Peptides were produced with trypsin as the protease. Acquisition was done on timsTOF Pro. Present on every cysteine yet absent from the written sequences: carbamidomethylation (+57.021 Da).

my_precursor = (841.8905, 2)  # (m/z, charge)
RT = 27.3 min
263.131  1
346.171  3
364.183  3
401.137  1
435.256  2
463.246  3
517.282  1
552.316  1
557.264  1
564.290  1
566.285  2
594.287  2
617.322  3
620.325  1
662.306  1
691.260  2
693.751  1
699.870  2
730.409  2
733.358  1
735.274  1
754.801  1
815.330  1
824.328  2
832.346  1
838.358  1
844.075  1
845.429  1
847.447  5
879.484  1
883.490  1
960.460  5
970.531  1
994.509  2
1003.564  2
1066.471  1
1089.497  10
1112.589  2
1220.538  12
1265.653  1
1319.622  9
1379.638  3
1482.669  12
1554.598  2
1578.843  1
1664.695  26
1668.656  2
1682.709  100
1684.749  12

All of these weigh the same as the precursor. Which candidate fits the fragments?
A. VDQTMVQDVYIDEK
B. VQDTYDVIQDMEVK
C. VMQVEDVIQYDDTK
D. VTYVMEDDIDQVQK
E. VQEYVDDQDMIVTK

Option D: VTYVMEDDIDQVQK. Ion matches (b and y): 0 for A, 0 for B, 0 for C, 13 for D and 0 for E.

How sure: 0.99
Peaks accounted for:
346.171 b3-H2O
364.183 b3
435.256 a4
463.246 b4
594.287 b5
617.322 y5
730.409 y6
838.358 b7
845.429 y7
960.460 y8
1066.471 b9
1089.497 y9
1220.538 y10
1319.622 y11
1482.669 y12